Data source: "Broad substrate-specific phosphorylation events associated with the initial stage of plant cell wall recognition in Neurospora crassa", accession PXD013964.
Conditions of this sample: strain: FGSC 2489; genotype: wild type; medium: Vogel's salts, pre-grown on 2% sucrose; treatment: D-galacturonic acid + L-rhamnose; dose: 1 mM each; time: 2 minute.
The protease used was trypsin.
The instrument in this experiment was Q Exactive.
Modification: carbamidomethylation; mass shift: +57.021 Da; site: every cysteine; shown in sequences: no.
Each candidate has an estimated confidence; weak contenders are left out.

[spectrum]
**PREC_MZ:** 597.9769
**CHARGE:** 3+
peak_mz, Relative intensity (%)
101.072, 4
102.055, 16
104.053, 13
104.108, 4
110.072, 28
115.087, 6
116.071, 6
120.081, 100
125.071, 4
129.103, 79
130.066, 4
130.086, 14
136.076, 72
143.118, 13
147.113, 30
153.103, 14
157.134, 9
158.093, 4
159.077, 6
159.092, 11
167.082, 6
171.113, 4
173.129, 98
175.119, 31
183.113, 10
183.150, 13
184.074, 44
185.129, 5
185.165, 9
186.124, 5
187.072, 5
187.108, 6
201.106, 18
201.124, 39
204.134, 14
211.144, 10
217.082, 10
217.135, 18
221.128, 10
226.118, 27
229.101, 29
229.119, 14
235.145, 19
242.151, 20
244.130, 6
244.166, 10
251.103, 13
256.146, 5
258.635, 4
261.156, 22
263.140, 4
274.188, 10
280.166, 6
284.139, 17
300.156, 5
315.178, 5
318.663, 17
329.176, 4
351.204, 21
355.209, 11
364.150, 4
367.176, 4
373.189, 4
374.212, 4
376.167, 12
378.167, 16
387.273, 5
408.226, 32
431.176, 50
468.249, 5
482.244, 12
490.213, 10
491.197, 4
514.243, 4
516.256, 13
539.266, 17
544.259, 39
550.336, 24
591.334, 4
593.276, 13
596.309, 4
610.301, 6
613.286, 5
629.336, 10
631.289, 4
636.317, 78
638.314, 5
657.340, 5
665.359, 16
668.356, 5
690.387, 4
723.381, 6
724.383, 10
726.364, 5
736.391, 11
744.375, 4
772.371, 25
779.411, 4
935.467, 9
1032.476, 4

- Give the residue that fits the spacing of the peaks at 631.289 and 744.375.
  Difference 113.086, in line with leucine or isoleucine (L/I) (residue mass 113.084).

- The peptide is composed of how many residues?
  Residues: 15.

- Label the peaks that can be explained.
  y1 +K	147.113
y2 +N	261.156
y3 +F	408.226
y4 +M	539.266
y5 +P	636.317
y5++	318.663
y8 +DAL	935.467
b2 +SL	201.124
b5 +PWM[Oxidation]	631.289
b6 +I	744.375
y1-H2O	129.103
y1-NH3	130.086
y2-NH3	244.130
b2-H2O	183.113
b3-H2O	280.166
b5-H2O	613.286
b6-H2O	726.364
a2	173.129
internal IDA	300.156
internal M[Oxidation]II	374.212
internal PMF	376.167
internal PWM[Oxidation]	431.176
internal PMFN	490.213
internal LPWM[Oxidation]	544.259
internal PWM[Oxidation]II	657.340
internal PWM[Oxidation]IID	772.371
imm. M	104.053
imm. F	120.081
imm. W	159.092

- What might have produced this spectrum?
  SLPWM[Oxidation]IIDALPMFNK - confident

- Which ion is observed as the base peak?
  m/z 120.081 is identified as imm. F, representing the immonium ion of phenylalanine.

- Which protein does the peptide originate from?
  C-4 methylsterol oxidase (NCU06402, V5INY4), residues 70 to 84.